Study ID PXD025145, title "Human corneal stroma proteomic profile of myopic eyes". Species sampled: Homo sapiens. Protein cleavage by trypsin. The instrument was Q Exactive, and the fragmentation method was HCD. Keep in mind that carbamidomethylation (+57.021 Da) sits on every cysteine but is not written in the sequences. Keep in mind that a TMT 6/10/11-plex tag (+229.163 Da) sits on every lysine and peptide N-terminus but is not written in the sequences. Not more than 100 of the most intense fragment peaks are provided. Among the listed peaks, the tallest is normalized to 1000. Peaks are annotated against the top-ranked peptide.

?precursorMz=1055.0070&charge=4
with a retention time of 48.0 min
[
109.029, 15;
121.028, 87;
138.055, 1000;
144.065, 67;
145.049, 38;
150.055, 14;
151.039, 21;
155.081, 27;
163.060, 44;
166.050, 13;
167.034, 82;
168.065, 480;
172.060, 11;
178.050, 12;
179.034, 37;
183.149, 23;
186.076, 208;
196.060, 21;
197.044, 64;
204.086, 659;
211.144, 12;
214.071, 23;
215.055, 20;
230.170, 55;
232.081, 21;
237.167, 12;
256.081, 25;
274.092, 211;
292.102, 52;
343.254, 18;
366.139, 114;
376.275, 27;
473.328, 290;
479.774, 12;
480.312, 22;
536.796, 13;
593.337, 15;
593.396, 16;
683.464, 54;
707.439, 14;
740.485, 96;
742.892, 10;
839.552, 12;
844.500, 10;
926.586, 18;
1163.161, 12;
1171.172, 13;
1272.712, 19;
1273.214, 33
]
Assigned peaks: HexNAc fragment (138.055) | HexNAc fragment (144.065) | internal GP (155.081) | HexNAc-2H2O (168.065) | internal PL-CO (183.149) | HexNAc-H2O (186.076) | HexNAc (204.086) | internal PL (211.144) | cleaved tag (230.170) | y2++ (237.167) | b1 (343.254) | HexHexNAc (366.139) | y1 (376.275) | y2 (473.328) | b6++ (479.774) | b2 (480.312) | b7++ (536.796) | b8++ (593.337) | b3 (593.396) | y4 (683.464) | b4 (707.439) | y5 (740.485) | b11-H2O++ (742.892) | y6 (839.552) | b5 (844.500) | y7 (926.586) | Y0++ (1171.172) | Y1++ (1272.712) | Y1++ iso1 (1273.214)
Candidate: LHINHNNLTESVGPLPK carrying about 1874 Da of N-glycan of unsettled composition, taking the precursor as the M+2 isotope peak
Reliability: 90%